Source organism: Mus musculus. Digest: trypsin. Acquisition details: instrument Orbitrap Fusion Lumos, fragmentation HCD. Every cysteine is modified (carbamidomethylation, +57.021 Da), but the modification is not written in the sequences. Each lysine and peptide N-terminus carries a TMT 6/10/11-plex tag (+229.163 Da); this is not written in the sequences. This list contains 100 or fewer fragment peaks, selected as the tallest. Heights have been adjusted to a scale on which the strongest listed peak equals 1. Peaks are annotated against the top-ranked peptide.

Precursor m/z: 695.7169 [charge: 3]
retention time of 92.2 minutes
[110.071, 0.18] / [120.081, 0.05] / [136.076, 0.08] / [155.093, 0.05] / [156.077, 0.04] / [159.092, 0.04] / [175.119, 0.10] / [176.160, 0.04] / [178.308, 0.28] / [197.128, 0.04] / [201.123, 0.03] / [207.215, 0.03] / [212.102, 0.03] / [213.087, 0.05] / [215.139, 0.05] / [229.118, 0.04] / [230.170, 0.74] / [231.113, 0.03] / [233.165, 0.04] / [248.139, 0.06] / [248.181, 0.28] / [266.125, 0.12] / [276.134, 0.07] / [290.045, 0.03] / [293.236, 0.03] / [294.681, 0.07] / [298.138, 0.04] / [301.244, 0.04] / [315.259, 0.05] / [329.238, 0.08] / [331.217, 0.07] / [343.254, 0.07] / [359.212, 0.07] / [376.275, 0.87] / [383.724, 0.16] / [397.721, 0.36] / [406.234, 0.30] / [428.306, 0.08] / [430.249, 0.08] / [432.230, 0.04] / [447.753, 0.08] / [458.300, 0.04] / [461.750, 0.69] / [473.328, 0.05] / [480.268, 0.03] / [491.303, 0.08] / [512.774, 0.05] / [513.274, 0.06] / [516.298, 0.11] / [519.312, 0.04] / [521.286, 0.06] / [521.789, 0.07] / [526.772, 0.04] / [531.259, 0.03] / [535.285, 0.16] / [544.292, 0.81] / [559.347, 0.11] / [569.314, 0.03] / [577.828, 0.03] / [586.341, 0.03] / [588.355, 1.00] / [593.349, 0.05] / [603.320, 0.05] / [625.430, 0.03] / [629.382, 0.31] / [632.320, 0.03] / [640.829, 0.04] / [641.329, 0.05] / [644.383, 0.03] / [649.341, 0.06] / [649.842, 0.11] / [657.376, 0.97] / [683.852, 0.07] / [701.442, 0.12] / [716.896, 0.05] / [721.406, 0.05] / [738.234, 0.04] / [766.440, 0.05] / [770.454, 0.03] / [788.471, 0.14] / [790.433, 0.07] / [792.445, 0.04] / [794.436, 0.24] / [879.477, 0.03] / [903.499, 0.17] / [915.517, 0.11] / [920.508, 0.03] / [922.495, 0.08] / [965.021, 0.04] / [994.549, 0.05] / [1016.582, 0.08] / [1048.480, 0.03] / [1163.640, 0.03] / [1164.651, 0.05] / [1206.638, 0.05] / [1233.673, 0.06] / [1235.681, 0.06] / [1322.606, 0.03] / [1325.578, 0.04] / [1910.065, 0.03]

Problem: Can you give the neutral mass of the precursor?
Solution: 2084.129 Da; that is (m/z − 1.00728) times 3.

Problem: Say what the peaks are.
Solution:
376.275,y1
491.303,y2
588.355,y3
294.681,y3++
701.442,y4
788.471,y5
903.499,y6
1016.582,y7
1163.640,y8
359.212,b1
430.249,b2
544.292,b3
657.376,b4
794.436,b5
397.721,b5++
922.495,b6
461.750,b6++
535.285,b7++
649.341,b9++
770.454,y5-H2O
526.772,b7-NH3++
640.829,b9-NH3++
683.852,b10-H2O++
331.217,a1
516.298,a3
629.382,a4
766.440,a5
201.123,internal SL
213.087,internal PD
229.118,internal ID
248.139,internal QF-CO
266.125,internal HQ
276.134,internal QF
110.071,immonium H
120.081,immonium F
230.170,intact tag
641.329,b9-NH3++ isotope

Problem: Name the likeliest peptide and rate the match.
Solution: EANIHQFIDSLPDK (near certain)

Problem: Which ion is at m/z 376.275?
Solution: The ion at m/z 376.275 is y1, corresponding to the last residue (K), charge 1+.